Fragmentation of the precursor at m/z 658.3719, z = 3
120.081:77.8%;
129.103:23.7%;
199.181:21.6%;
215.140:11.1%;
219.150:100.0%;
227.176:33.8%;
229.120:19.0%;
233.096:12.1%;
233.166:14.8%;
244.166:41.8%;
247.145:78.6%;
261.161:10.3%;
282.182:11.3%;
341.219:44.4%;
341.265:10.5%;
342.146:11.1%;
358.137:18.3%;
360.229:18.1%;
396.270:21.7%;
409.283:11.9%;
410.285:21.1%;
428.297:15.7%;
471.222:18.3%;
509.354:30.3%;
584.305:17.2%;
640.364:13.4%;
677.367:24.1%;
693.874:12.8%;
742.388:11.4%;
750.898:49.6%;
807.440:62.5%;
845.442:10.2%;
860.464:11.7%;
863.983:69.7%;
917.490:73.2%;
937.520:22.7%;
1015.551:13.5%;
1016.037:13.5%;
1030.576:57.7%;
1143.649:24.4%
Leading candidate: VFLLNNEIIGSMERIPK - 0.99
Modified residues: none
Calculated mass: 1972.0816 Da
Precursor error: +6.2 ppm
Explained intensity: 77%
Cleavages seen: 10 of 16
Source protein: Ribosomal protein S6 modification enzyme (Glutaminyl transferase) related (MMP1600, Q6LWV4)
Protein's organism: Methanococcus maripaludis
Stretches of unproven order: N6-E7, S11-I15, P16-K17
Explained peaks: 120.081 imm F | 129.103 y1-H2O | 199.181 internal-LL-CO | 219.150 a2 | 227.176 internal-LL | 233.166 internal-FL-CO | 244.166 y2 | 247.145 b2 | 261.161 internal-FL | 341.219 internal-LLN | 358.137 internal-NNE | 360.229 b3 | 471.222 internal-LNNE | 693.874 y12++ | 742.388 y13-NH3++ | 750.898 y13++ | 807.440 y14++ | 860.464 y7 | 863.983 y15++ | 917.490 y8 | 937.520 y16++ | 1030.576 y9 | 1143.649 y10

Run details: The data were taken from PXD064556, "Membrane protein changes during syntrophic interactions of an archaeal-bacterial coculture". Species in the dataset: Nitratidesulfovibrio vulgaris str. Hildenborough and Methanococcus maripaludis S2. Experimental condition: treatment: monoculture; material: whole cells; medium: CCMA medium, anaerobic, 37 °C; time: stationary phase. Protease used: trypsin. How were the spectra acquired? On Orbitrap Exploris 480, using HCD.